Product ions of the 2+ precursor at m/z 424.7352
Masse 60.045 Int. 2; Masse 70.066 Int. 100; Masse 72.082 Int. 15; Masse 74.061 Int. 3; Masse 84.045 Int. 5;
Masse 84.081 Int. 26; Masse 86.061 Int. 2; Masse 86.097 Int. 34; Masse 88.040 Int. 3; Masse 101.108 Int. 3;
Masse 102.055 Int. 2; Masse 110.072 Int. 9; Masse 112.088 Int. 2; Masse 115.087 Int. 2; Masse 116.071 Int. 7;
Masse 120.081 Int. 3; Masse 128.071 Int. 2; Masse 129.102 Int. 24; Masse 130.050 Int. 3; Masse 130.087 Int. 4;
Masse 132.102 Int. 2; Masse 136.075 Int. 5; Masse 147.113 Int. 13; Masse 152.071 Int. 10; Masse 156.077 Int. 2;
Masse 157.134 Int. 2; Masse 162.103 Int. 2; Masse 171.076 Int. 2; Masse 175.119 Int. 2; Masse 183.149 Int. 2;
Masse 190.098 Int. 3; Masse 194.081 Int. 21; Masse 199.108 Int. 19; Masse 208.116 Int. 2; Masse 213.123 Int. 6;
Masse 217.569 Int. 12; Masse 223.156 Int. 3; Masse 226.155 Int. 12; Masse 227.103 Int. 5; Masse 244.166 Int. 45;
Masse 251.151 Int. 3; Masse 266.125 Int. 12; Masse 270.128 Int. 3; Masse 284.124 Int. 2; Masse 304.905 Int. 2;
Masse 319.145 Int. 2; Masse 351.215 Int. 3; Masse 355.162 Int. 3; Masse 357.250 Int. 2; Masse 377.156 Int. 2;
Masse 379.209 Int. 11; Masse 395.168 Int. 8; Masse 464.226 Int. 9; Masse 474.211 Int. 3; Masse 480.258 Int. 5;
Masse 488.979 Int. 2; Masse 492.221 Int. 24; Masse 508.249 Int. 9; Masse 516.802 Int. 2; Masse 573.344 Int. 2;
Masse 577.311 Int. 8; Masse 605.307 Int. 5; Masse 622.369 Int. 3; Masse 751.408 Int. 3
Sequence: PEGAHIPK (0.90); alternatively PEGAHLPK (0.05)
The I/L forms fit the peaks equally well.
Molecular formula: C38H61N11O11
Theoretical neutral mass: 847.4552 Da
Explained intensity: 73%
Precursor neutral mass: 847.456 Da
Explained peaks (top candidate):
| m/z | ion |
|---|---|
| 147.113 | y1 +K |
| 244.166 | y2 +P |
| 357.250 | y3 +I |
| 622.369 | y6 +GAH |
| 751.408 | y7 +E |
| 227.103 | b2 +PE |
| 284.124 | b3 +G |
| 355.162 | b4 +A |
| 492.221 | b5 +H |
| 605.307 | b6 +I |
| 129.102 | y1-H2O |
| 130.087 | y1-NH3 |
| 226.155 | y2-H2O |
| 474.211 | b5-H2O |
| 199.108 | a2 |
| 464.226 | a5 |
| 577.311 | a6 |
| 223.156 | internal-HI-CO |
| 251.151 | internal-HI |
| 266.125 | internal-GAH |
| 379.209 | internal-GAHI |
| 395.168 | internal-EGAH |
| 70.066 | Imm-P |
| 84.045 | Imm-E-H2O |
| 84.081 | Imm-K-NH3 |
| 86.097 | Imm-L/I |
| 101.108 | Imm-K |
| 102.055 | Imm-E |
| 110.072 | Imm-H |

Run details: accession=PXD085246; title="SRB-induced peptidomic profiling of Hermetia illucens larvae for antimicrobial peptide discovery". The sample material stems from Hermetia illucens. Conditions of this sample: material: whole larvae; time: fifth-instar larvae, 24 h after challenge; treatment: untreated control; extract: 8 M urea lysate, ultrafiltration filtrate (peptides). Enzyme: none (no digestion step). Recorded with HCD fragmentation (instrument: Q Exactive HF-X).